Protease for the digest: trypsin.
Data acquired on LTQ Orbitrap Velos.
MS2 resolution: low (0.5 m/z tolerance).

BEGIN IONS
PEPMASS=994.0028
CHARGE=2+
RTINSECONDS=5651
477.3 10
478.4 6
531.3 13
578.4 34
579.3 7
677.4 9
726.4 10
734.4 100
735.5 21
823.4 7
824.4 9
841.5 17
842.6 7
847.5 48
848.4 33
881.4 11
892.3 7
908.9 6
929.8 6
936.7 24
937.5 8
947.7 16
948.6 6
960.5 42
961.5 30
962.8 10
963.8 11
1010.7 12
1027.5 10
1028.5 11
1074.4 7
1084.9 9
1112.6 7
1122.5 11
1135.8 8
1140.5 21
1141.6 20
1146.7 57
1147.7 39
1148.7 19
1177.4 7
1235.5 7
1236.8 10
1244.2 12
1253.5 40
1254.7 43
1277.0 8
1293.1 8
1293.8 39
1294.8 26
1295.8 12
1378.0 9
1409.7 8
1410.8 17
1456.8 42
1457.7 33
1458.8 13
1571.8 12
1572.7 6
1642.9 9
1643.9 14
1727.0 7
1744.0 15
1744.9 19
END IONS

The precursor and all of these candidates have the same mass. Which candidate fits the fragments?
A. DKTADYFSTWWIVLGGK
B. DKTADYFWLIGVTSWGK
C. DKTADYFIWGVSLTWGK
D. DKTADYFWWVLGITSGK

Answer: B

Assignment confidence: 0.99
Matched peaks:
477.3 → y4
531.3 → b5
578.4 → y5
579.3 → y5 isotope
677.4 → y6
734.4 → y7
735.5 → y7 isotope
823.4 → b7-H2O
824.4 → b7-NH3
841.5 → b7
842.6 → b7 isotope
847.5 → y8
848.4 → y8 isotope
936.7 → y16^2+
960.5 → y9
961.5 → y9 isotope
1027.5 → b8
1112.6 → a9
1122.5 → b9-H2O
1140.5 → b9
1146.7 → y10
1147.7 → y10 isotope
1235.5 → b10-H2O
1253.5 → b10
1293.8 → y11
1294.8 → y11 isotope
1409.7 → b12
1456.8 → y12
1457.7 → y12 isotope
1571.8 → y13
1572.7 → y13 isotope
1642.9 → y14
1727.0 → y15-NH3
1744.0 → y15
1744.9 → y15 isotope